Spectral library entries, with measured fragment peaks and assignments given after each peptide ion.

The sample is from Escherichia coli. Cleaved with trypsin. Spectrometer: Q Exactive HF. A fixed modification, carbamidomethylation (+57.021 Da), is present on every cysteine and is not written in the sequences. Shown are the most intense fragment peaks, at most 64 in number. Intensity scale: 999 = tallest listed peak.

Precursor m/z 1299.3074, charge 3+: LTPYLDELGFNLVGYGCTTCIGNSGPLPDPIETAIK
327.199/68
331.223/94
374.209/61 = internal-PYL
423.222/58 = internal-PLPD
432.275/197 = y4
489.234/193 = internal-PYLD
492.276/59 = y9(2+)
561.326/174 = y5
618.278/99 = internal-PYLDE
731.359/103 = internal-PYLDEL
771.461/645 = y7
814.394/77 = b7-H2O
832.409/116 = b7
857.410/92
869.954/72
886.492/58 = y8
927.478/95 = b8-H2O
945.492/146 = b8
983.539/999 = y9
1002.527/90 = b9
1004.505/56
1015.015/174
1047.047/85
1049.504/55
1079.987/178
1080.475/168
1131.559/56 = b10-H2O
1149.589/104 = b10
1162.572/77
1163.595/72
1171.436/60
1193.680/341 = y11
1202.547/68 = y23-NH3(2+)
1211.079/108 = y23(2+)
1211.584/201 = y23(2+)+i
1245.649/64
1246.621/67
1250.699/432 = y12
1261.646/121
1263.627/144 = b11
1297.641/56
1301.184/190
1319.644/68
1337.732/235 = y13
1359.696/63 = b12-NH3
1362.679/55
1376.699/164 = b12
1438.629/59
1451.758/90 = y14
1457.767/109 = b13-H2O
1458.752/117 = b13-NH3
1475.780/204 = b13
1483.779/78
1484.300/97
1484.751/74
1491.766/101 = y15-NH3
1508.793/421 = y15
1532.795/57 = b14
1621.875/114 = y16
1695.866/57 = b15
1696.868/83 = b15+i
1738.904/115
1781.917/73 = y17
2094.048/59
Est. probability: 0.99

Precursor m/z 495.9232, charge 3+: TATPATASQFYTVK
105.066/62
120.081/352 = imm(F)
129.096/233
130.087/117 = y1-NH3
133.059/167
136.075/979 = imm(Y)
141.095/98
143.116/92
145.097/397 = a2
147.096/268
157.113/83
159.077/72
169.097/141
171.109/116
173.095/448
175.118/116
181.092/489
185.129/108
186.120/58
187.129/75
199.123/112
201.120/118
215.139/67
216.099/115
228.141/63
229.117/65
242.127/57
246.174/138
252.133/214 = internal-ATP-H2O
263.136/67
270.144/123 = internal-ATP
274.139/101 = b3
275.105/165
292.128/527
298.655/77
347.228/155 = y3
353.183/84 = b4-H2O
359.239/60
385.251/67
406.734/129
424.218/84 = b5-H2O
426.768/175
428.219/66 = y7-NH3(2+)
442.231/77 = b5
482.284/83
488.280/93
507.255/75
510.291/173 = y4
525.266/136 = b6-H2O
543.277/56 = b6
589.331/394
596.302/82 = b7-H2O
598.311/62
605.347/62
657.358/335 = y5
702.413/999
768.392/84 = y6-NH3
785.416/100 = y6
813.445/182
820.432/62
830.473/95
852.529/76
872.449/171 = y7
877.452/121
Est. probability: 0.99